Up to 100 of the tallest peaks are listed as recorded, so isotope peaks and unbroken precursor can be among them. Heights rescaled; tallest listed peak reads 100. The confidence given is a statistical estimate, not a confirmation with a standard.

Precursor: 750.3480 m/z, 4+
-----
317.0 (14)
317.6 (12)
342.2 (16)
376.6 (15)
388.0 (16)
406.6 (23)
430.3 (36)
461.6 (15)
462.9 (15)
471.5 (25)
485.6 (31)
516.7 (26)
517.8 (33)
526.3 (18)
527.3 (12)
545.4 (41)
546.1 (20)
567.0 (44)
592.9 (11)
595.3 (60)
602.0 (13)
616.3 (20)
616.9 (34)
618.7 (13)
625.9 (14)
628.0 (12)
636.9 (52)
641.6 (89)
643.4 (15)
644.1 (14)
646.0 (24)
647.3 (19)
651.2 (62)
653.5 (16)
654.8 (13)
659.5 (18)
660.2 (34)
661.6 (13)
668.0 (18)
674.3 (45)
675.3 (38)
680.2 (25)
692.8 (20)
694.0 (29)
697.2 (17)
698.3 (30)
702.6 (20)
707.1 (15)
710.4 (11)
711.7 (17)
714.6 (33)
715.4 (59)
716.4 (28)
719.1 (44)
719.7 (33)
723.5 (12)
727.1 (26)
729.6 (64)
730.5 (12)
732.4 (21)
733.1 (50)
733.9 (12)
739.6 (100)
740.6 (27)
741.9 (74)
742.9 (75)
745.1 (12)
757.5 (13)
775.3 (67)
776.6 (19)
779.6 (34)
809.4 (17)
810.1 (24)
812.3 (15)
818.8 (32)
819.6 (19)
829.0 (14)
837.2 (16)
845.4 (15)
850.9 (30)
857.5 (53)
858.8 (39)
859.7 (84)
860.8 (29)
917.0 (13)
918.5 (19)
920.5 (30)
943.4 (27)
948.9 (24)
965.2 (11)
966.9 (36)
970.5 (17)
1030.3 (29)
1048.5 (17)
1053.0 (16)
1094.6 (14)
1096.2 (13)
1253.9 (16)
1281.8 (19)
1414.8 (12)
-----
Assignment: [TMT6plex]-SAEEETRPTQEETPDEEHEDLAAR, firm
Modifications: a TMT 6/10/11-plex tag on the N-terminus | Elemental formula: C119[13C]4H193N34[15N]O52 | Intensity explained: 16% | Bond coverage: 8 of 23 | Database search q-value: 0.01 | From protein: 40S ribosomal protein S15-3 (PAPYR_5395, A0ABQ8UHZ8)
Annotated peaks: 430.3 is y4, 545.4 is y5, 592.9 is y10^2, 641.6 is y11^2, 674.3 is y6, 775.3 is b5, 818.8 is b19^3, 859.7 is b13^2, 1030.3 is b16^2, 1094.6 is b17^2

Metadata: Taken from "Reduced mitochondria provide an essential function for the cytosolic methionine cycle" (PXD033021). Organism of origin: Paratrimastix pyriformis. Sample details: material: cells; tmt channels: differential centrifugation subcellular fractions (LOPIT). Proteins were cut into peptides with trypsin. Run on Orbitrap Fusion, fragmented with CID. MS2 resolution: low (0.5 m/z tolerance).